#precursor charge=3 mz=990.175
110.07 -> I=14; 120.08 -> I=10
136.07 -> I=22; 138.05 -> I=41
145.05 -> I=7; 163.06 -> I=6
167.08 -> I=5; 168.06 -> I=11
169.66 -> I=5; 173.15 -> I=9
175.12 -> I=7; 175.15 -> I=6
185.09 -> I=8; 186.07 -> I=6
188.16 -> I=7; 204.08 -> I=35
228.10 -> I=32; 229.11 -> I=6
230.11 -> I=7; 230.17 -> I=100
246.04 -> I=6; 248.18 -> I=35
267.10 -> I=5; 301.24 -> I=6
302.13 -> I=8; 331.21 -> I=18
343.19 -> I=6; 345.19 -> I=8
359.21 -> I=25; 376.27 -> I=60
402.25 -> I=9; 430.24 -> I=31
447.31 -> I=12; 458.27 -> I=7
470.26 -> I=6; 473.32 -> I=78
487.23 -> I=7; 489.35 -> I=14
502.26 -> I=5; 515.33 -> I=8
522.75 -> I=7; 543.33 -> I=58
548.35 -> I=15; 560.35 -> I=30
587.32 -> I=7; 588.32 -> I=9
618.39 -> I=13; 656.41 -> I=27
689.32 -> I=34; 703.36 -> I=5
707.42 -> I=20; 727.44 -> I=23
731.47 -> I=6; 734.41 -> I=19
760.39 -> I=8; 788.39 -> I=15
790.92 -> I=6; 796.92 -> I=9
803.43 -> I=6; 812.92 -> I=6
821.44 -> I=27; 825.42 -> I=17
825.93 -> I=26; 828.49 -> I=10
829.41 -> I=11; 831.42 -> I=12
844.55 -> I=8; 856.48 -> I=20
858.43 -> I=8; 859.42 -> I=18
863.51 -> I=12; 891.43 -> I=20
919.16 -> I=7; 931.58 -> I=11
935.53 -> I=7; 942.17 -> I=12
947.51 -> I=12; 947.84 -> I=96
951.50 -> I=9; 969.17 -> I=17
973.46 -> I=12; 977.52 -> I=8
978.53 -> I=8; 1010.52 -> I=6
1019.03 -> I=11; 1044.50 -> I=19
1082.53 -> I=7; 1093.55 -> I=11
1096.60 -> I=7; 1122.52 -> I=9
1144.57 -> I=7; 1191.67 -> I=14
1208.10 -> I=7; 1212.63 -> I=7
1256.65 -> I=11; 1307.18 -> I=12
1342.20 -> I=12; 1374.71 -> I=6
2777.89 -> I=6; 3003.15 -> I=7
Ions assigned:
- 376.27: y1
- 473.32: y2
- 560.35: y3
- 707.42: y4
- 863.51: y6
- 1191.67: y10
- 359.21: b1
- 430.24: b2
- 543.33: b3
- 656.41: b4
- 727.44: b5
- 856.48: b6
- 1212.63: b10-H2O
- 1044.50: b18-H2O^2+
- 331.21: a1
- 402.25: a2
- 515.33: a3
- 828.49: a6
- 120.08: imm(F)
- 230.17: tag ion
Peptide call: [TMT6plex]-EALLAEM[Oxidation]GVAM[Oxidation]REDGGTLGVFSPK[TMT6plex]
Est. probability: 99%
Mods: a TMT 6/10/11-plex tag on the N-terminus, oxidation on M7, oxidation on M11 and a TMT 6/10/11-plex tag on K24; Cleavages seen: 12 of 23; Protein: Kinesin-like protein KIF1A (Kif1a, P33173); Observed mass: 2967.503 Da

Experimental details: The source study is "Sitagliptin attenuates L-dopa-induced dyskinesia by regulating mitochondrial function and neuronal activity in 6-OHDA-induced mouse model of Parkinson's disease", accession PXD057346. organism=Mus musculus. Experimental condition: run type: fraction series; material: striatum; mixed conditions: vehicle + L-dopa and sitagliptin + L-dopa; fraction: fraction 09. Proteolysis: trypsin. Note that the data were acquired on Orbitrap Exploris 240 with HCD fragmentation.